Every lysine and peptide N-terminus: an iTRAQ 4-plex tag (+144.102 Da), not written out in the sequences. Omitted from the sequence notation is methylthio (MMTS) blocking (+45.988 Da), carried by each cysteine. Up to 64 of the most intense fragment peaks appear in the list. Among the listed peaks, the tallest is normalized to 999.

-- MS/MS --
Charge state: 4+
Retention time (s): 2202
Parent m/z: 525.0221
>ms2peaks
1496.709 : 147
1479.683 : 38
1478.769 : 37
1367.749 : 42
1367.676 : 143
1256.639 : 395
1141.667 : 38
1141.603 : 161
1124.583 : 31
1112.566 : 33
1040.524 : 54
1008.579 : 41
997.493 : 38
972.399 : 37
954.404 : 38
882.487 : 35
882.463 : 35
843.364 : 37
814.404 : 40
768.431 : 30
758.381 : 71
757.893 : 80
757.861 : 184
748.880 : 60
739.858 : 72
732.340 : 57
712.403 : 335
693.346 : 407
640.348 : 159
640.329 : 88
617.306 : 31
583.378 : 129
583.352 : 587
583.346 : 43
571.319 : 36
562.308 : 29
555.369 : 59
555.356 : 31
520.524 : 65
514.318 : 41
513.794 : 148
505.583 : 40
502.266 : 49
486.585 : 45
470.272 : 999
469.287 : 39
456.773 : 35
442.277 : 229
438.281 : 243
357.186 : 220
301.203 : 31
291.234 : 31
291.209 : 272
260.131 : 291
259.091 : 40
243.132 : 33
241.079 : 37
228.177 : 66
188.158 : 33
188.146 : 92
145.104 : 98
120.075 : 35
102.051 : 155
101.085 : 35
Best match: DPLLEEDDNKDSFK
Certainty: 0.99
Other candidates: n/a
Molecular formula: C83[13C]9H145N20[15N]3O32
Precursor mass error: -2.2 ppm
Intensity explained: 65%
Bond coverage: 10 of 13
Precursor neutral mass: 2096.059 Da
Order taken from the database: D1-P2, D11-S12, F13-K14
Marked peaks:
mz,ion
438.281,y2
640.348,y4
456.773,y5++
513.794,y6++
1141.603,y7
571.319,y7++
1256.639,y8
693.346,y9++
757.861,y10++
505.583,y10+++
814.404,y11++
357.186,b2
470.272,b3
583.352,b4
712.403,b5
1008.579,y6-H2O
1124.583,y7-NH3
562.308,y7-H2O++
1367.676,y9-H2O
1496.709,y10-H2O
442.277,a3
520.524,prec-H2O++++
241.079,int EE-H2O
243.132,int LE
259.091,int EE

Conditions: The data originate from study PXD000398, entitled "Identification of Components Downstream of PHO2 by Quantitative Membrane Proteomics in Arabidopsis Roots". Biological source: Arabidopsis thaliana. Recorded for this sample: material: root; fraction: SCX fraction 48. Protein digestion was performed with trypsin. Instrument of acquisition: TripleTOF 5600.